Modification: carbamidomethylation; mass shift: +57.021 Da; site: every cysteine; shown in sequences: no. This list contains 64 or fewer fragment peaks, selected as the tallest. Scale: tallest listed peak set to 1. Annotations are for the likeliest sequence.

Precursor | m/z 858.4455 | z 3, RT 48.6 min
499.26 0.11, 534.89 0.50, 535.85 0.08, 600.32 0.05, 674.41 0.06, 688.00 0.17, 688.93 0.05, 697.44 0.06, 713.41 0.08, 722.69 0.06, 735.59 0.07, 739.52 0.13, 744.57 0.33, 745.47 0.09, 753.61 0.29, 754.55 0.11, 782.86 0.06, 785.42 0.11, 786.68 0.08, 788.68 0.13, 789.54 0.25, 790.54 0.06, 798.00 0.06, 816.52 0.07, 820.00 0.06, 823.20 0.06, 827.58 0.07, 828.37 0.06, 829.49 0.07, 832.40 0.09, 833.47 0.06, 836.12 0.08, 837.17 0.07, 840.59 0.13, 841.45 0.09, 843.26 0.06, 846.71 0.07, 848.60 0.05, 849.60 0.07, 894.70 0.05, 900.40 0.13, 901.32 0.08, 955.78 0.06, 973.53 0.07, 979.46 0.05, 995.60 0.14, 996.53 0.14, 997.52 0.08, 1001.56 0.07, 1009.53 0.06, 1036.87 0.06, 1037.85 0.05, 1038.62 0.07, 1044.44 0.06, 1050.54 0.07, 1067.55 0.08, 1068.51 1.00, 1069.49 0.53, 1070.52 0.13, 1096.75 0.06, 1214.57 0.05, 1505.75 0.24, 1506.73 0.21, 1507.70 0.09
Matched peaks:
1068.51	y10
1069.49	y10 isotope
534.89	y10 2+
744.57	b14-H2O 2+
753.61	b14 2+
1505.75	b14
1506.73	b14 isotope
688.00	b13-H2O 2+
900.40	y8
785.42	y7
499.26	y4
832.40	b8
901.32	y8 isotope
1050.54	y10-H2O
833.47	b8 isotope
674.41	b6
798.00	y15 2+
600.32	y5
979.46	b9
ID: TKTETITGFQVDAIPAN[+0.9840]GQTPVQR
ID confidence: toss-up, 40%
Neutral mass: 2572.315 Da

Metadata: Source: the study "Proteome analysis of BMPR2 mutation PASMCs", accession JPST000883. The biological material was derived from Mus musculus. Sample conditions: material: pulmonary artery smooth muscle cells; treatment: hypoxia. Digestion of the proteins employed trypsin. Mass spectrometer used: Orbitrap Fusion ETD. Expect fragment mass errors of up to 0.5 m/z.